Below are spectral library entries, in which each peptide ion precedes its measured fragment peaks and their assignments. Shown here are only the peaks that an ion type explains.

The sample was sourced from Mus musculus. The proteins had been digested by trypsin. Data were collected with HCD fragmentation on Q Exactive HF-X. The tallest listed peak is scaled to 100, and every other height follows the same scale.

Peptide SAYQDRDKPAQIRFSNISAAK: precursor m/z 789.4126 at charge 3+
200.140 13 y2-H2O+
218.150 50 y2+
289.186 24 y3+
376.218 16 y4+
687.350 30 b12++
701.888 10 y13++
765.942 47 y14++
783.403 32 prec-H2O+++
783.740 93 prec-NH3+++
836.354 52 b7+
901.506 6 y16++
939.468 31 b16++
964.444 13 b8+
996.012 20 b17++
1030.519 31 b18-H2O++
1039.527 28 b18++
1066.523 14 b19-NH3++
1075.045 71 b19++
1110.562 100 b20++
P(correct): 0.99

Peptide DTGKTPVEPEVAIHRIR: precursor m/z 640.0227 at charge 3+
169.134 4 PV-CO internal
175.119 6 y1+
185.130 3 AI internal
186.124 21 GK internal
189.087 5 a2+
197.128 2 PV internal
199.070 2 b2-H2O+
199.107 2 TP internal
217.082 3 b2+
256.093 2 b3-H2O+
269.158 3 TGK-H2O internal
287.171 4 TGK internal
326.173 5 PVE internal
384.188 3 b4-H2O+
388.218 4 TGKT internal
402.199 7 b4+
432.780 6 y7++
485.234 4 b5-H2O+
503.245 18 b5+
545.828 16 y9++
601.676 5 y16+++
601.835 2 y10-NH3++
610.345 4 y10++
634.021 8 prec-H2O+++
659.878 5 y11++
699.895 4 y12-NH3++
708.409 100 y12++
749.924 5 y13-H2O++
750.421 8 y13-NH3++
758.931 60 y13++
810.396 3 b8-H2O+
822.973 4 y14++
851.485 9 y15++
1073.606 4 y9-NH3+
1090.642 3 y9+
P(correct): 0.99

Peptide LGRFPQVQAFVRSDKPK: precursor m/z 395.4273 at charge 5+
147.113 34 y1+
226.155 42 y2-H2O+
235.143 79 y4-H2O++
244.165 100 y2+
350.201 49 b6++
399.734 22 b7++
406.242 22 y7-H2O++
415.246 66 y7++
474.279 42 b4+
488.783 61 y8++
524.303 77 y9++
579.817 99 y10-NH3++
588.329 50 y10++
699.393 65 b6+
P(correct): 0.99